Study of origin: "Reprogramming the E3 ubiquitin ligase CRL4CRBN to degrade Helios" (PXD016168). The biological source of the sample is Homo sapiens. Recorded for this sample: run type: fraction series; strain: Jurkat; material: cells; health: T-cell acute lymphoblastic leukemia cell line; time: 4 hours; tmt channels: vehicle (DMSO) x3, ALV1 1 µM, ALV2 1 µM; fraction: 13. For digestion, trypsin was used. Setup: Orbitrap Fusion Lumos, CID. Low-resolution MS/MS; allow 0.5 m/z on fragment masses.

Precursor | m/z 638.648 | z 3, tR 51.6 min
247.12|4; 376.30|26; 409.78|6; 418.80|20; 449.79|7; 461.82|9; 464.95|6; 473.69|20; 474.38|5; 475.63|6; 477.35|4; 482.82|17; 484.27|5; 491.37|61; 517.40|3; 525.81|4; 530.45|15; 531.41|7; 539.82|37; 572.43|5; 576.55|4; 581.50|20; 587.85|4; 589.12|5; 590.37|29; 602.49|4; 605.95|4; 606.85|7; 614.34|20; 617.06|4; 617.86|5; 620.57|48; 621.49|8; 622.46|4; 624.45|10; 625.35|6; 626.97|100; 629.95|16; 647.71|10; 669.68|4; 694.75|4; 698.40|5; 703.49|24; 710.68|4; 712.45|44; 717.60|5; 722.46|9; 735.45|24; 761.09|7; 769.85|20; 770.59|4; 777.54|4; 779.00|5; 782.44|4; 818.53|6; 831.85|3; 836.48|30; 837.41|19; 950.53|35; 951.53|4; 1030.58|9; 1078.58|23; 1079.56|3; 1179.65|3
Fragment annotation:
  376.30 y1 +K[+229.1629]
  491.37 y2 +D
  620.57 y3 +E
  735.45 y4 +D
  836.48 y5 +T
  418.80 y5++
  482.82 y6++ +Q
  722.46 b6
  950.53 b8 +DI
  1078.58 b9 +Q
  1179.65 b10 +T
  590.37 b10++
  647.71 b11++ +D
  712.45 b12++ +E
  769.85 b13++ +D
  474.38 y2-NH3
  602.49 y3-H2O
  818.53 y5-H2O
  530.45 y7-H2O++
  581.50 b10-H2O++
  703.49 b12-H2O++
  621.49 y3 M+1
  951.53 b8 M+1
  1079.56 b9 M+1
Ranked matches:
1) NDLHLEDIQTDEDK[+229.1629] 0.99
Chemical formula: C77[13C]4H129N20[15N]O32
Backbone bonds with an ion: 7 of 13
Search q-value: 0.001
Protein's organism: Homo sapiens
Neutral mass: 1912.922 Da
Order not shown by the fragments: N1-E6, D7-I8